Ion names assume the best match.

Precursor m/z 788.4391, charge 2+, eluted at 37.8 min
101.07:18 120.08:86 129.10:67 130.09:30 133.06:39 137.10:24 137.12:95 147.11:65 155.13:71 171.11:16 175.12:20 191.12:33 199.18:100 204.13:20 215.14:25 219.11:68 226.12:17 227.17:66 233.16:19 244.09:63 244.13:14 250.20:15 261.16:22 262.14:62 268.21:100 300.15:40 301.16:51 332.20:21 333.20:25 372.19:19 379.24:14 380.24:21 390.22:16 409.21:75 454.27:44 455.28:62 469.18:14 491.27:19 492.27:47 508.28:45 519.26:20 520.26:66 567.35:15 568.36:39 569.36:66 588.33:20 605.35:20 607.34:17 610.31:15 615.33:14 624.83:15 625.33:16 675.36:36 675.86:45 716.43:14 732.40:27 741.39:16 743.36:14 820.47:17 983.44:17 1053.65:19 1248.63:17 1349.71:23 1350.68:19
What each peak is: 147.11 = y1 +K; 262.14 = y2 +D; 409.21 = y3 +F; 508.28 = y4 +V; 607.34 = y5 +V; 624.83 = y12²⁺; 1349.71 = y13 +T; 675.36 = y13²⁺; 227.17 = b2 +IL; 129.10 = y1-H2O; 130.09 = y1-NH3; 244.13 = y2-H2O; 199.18 = a2; 244.09 = internal-GAD; 120.08 = imm F; 625.33 = y12²⁺ 13C; 675.86 = y13²⁺ 13C
First choice: ILTGGADKNVVVFDK (confident, 99%)
Mods: none
Monoisotopic mass: 1574.8668 Da
Error: -2.0 ppm
Explained intensity: 37%
Bonds covered: 7 of 14
Source protein: Pre-mRNA-processing factor 19 (PRPF19, Q9UMS4)
Taxon: Homo sapiens
Neutral mass: 1574.864 Da
Residues whose order the peaks leave open: G4-V10

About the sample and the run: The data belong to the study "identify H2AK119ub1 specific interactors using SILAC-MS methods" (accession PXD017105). Sample origin: Homo sapiens. The sample: strain: HEK293T; material: nuclear extract pull-down; extract: mononucleosome pull-down, in-gel digest; bait: H2AK119ub1 mononucleosome and unmodified H2A mononucleosome mixed. The peptides come from proteins digested with trypsin. Instrument: Q Exactive; fragmentation: HCD.